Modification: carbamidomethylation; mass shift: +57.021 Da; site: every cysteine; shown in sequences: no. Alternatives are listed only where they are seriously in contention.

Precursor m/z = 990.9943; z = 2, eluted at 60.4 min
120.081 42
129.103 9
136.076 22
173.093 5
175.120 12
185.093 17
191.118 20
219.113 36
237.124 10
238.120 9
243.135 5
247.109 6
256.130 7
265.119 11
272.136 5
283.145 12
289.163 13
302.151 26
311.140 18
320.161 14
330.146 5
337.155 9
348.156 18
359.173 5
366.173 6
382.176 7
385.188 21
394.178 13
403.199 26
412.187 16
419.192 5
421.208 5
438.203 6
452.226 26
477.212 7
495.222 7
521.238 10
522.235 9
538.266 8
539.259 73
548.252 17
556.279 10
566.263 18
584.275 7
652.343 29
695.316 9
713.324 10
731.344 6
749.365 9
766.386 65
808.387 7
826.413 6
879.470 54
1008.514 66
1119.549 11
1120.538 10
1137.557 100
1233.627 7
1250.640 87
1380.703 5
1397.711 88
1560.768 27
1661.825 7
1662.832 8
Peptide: FATTYFLEELNLSYNR
Match probability: 0.99
Also possible: n/a
Mods: none | Chemical formula: C92H133N21O28 | Mass error: +5.6 ppm | Intensity explained: 83% | Backbone bonds with an ion: 14 of 15 | Protein's organism: Homo sapiens | Precursor neutral mass: 1979.974 Da | Residues whose order the peaks leave open: F1-A2
Identified fragments: 175.120 (y1); 289.163 (y2); 452.226 (y3); 539.259 (y4); 652.343 (y5); 766.386 (y6); 879.470 (y7); 1008.514 (y8); 1137.557 (y9); 1250.640 (y10); 1397.711 (y11); 1560.768 (y12); 1661.825 (y13); 219.113 (b2); 320.161 (b3); 421.208 (b4); 584.275 (b5); 731.344 (b6); 272.136 (y2-NH3); 522.235 (y4-NH3); 749.365 (y6-NH3); 1119.549 (y9-H2O); 1120.538 (y9-NH3); 302.151 (b3-H2O); 403.199 (b4-H2O); 566.263 (b5-H2O); 826.413 (b7-H2O); 191.118 (a2); 556.279 (a5); 173.093 (internal AT); 237.124 (internal TY-CO); 243.135 (internal LE); 247.109 (internal TY-H2O); 265.119 (internal TY); 283.145 (internal YF-CO); 311.140 (internal YF); 394.178 (internal TYF-H2O); 412.187 (internal TYF); 120.081 (imm F); 136.076 (imm Y); 1662.832 (y13 13C)

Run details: The sample was prepared from Homo sapiens. Fragmentation type: HCD.